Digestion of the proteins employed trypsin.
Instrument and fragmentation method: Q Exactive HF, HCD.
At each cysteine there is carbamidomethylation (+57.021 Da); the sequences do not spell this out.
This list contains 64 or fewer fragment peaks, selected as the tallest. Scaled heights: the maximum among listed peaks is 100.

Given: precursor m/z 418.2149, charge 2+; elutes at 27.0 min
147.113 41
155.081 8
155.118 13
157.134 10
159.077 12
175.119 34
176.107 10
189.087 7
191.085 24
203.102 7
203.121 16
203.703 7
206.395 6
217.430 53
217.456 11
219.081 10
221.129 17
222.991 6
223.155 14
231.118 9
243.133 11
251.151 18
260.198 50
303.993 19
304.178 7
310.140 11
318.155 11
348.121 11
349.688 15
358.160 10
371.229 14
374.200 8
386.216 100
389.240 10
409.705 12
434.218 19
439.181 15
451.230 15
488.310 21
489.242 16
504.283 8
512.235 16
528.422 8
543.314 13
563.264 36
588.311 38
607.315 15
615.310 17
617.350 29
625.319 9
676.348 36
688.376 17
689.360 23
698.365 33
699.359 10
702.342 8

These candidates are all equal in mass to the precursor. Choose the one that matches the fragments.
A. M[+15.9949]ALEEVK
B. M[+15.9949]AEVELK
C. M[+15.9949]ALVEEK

B - M[+15.9949]AEVELK. Matches among the b and y ions: 4 for A, 8 for B and 4 for C.

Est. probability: 0.99
Peak labels: p-CH4SO^2+ at 386.216; y2 at 260.198; y1 at 147.113; y5 at 617.350; a2 at 191.085; y4 at 488.310; y6 at 688.376; b5-CH4SO at 512.235; y3-H2O at 371.229; p-NH3^2+ at 409.705; b3 at 348.121; b2 at 219.081; y3 at 389.240; int EVE at 358.160; b6-CH4SO at 625.319; b2-CH4SO at 155.081